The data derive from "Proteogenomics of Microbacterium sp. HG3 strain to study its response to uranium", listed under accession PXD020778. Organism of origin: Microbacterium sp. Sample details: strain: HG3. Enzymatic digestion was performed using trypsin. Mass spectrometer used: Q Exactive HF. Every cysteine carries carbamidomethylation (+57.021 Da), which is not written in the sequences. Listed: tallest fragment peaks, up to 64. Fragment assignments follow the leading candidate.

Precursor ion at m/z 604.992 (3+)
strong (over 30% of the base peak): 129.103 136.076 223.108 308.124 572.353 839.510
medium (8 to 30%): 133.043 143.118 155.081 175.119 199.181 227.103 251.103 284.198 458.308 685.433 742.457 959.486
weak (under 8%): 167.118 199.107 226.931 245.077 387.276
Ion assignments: [(175.119, "y1 +R"), (387.276, "y3 +VI"), (458.308, "y4 +A"), (572.353, "y5 +N"), (685.433, "y6 +L"), (742.457, "y7 +G"), (839.510, "y8 +P"), (284.198, "b3 +IGI"), (143.118, "a2"), (133.043, "imm C(cam)")]
Leading candidate: IGILTSGGDCPGLNAVIR
Chance of being right: 0.90
Mods: only the fixed ones | Chemical formula: C77H133N23O25S | Monoisotopic mass: 1811.9564 Da | Share of listed intensity explained: 43% | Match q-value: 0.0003 | Stretches of unproven order: I1-I3, L4-C10, V16-I17